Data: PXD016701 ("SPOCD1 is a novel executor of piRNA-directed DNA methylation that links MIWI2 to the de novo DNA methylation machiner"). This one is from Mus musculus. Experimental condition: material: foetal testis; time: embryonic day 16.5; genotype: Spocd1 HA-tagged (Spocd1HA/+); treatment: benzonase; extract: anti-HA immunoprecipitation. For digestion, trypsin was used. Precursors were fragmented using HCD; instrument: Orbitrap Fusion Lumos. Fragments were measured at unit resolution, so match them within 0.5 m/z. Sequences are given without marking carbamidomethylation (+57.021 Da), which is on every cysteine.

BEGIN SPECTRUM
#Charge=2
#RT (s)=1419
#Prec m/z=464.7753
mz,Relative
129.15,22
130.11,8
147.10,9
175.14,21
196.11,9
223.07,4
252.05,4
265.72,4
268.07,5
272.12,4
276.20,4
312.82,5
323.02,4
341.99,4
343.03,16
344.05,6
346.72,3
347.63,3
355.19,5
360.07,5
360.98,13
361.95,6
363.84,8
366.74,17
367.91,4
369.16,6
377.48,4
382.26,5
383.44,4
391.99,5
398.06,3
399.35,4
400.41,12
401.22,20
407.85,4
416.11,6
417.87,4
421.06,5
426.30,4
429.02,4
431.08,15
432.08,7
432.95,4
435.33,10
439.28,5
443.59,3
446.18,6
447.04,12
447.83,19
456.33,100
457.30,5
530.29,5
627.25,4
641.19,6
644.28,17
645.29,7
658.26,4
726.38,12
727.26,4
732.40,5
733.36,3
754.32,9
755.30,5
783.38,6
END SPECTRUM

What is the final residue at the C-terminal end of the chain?
Residue: arginine (R).

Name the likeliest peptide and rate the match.
KRNNQIR 99%

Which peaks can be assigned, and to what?
y1 175.14, y3 416.11, y4 530.29, y5 644.28, b5 641.19, b6 754.32, y5-NH3 627.25, y6-NH3 783.38, b2-NH3 268.07, b3-NH3 382.26, a6 726.38, y5 13C 645.29, b6 13C 755.30

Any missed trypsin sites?
The peptide has 2, after K1 and R2.

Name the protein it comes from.
Small ribosomal subunit protein eS1 (Rps3a, P97351), residues 145 to 151; it is shared, with other genes numbering 1.